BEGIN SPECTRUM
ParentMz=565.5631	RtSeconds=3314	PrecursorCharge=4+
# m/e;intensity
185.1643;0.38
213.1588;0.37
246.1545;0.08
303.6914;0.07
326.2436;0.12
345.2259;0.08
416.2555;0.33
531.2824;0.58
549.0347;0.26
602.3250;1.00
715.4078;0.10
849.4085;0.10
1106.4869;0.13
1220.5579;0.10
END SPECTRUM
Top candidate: VLLAGEPELHATAEIIADAVAR, fairly high, 90%
Chemical formula: C100H167N27O32
Precursor error: -1.7 ppm
Explained intensity: 82%
From protein: 3-amino-5-hydroxybenzoate synthase (rifK, O52552)
Residues: 366-387
Protein's organism: Amycolatopsis mediterranei
Measured neutral mass: 2258.223 Da
Fragment assignments: a2 (185.1643), b2 (213.1588), y2 (246.1545), b3 (326.2436), y3 (345.2259), y4 (416.2555), y5 (531.2824), y6 (602.3250), y7 (715.4078)

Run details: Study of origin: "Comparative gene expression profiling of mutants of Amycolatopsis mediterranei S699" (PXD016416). The sample derives from Amycolatopsis mediterranei S699. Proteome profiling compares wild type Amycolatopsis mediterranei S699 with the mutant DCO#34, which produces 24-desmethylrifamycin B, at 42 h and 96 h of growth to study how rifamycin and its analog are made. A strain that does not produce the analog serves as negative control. The sample: material: cells. Protease used: trypsin. The instrument in this experiment was Q Exactive.